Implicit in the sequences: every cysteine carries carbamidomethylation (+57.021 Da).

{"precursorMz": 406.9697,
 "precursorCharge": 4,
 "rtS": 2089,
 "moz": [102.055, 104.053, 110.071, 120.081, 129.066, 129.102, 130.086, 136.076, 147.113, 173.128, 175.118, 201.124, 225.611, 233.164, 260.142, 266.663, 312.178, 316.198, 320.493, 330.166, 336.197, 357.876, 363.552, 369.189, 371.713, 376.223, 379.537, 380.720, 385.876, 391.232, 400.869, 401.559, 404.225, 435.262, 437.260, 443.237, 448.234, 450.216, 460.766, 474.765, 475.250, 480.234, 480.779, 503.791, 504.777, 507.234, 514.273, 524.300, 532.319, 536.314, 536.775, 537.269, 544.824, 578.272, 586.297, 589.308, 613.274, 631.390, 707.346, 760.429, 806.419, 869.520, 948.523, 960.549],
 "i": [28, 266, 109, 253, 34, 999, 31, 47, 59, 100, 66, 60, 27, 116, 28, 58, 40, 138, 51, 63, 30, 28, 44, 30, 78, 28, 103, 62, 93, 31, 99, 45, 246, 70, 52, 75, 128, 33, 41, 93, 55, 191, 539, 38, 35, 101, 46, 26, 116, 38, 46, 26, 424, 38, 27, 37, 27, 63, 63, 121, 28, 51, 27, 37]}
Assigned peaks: 104.053 (imm(M)), 110.071 (imm(H)), 175.118 (y1), 225.611 (y4^2), 443.237 (y5-64), 450.216 (y4), 474.765 (b10^2), 507.234 (y5), 514.273 (y6-64), 524.300 (b11^2), 578.272 (y6), 948.523 (b10)
Call: IKPASHGTGVVAGGAM[+15.9949]R, 60%

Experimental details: Protease used: trypsin. Mass spectrometer Orbitrap Exploris 480, fragmentation HCD.